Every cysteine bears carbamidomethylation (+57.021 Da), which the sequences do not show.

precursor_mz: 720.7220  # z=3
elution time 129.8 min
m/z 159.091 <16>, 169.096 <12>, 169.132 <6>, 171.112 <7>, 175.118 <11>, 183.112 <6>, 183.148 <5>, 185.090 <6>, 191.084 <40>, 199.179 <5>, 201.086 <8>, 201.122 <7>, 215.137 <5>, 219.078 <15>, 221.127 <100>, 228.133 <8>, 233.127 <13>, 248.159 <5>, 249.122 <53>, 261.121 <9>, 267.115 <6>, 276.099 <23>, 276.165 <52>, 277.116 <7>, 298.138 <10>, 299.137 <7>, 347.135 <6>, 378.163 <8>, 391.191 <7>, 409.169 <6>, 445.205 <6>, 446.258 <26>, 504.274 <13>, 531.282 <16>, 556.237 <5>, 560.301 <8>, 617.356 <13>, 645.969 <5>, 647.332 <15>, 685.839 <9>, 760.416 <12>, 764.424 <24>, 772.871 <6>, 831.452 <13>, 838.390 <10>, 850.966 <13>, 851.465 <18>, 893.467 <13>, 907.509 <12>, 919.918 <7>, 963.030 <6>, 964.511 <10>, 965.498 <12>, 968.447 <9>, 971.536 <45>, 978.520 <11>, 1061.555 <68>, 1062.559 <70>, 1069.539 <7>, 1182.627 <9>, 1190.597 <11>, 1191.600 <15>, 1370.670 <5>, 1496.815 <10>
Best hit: SMGALNERPIIFALSNPTTK, 99%
Chemical formula: C95H158N26O29S
Theoretical neutral mass: 2159.1409 Da
Error: +1.5 ppm
Backbone bonds with an ion: 12 of 19
Stretches of unproven order: S1-M2, N6-I10, P17-T18, T19-K20
Peak labels:
y2: 248.159
y4: 446.258
y5: 560.301
y6: 647.332
y7: 760.416
y8: 831.452
y9: 978.520
y15 2+: 850.966
y16 2+: 907.509
y18 2+: 971.536
b2: 219.078
b3: 276.099
b4: 347.135
b10: 1069.539
b11: 1182.627
y18-NH3 2+: 963.030
a2: 191.084
y15 2+ isotope: 851.465

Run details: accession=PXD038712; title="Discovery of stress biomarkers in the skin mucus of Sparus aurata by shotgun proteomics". Taxonomy: Sparus aurata. Peptides were generated by digestion with trypsin. Instrument for these spectra: Q Exactive.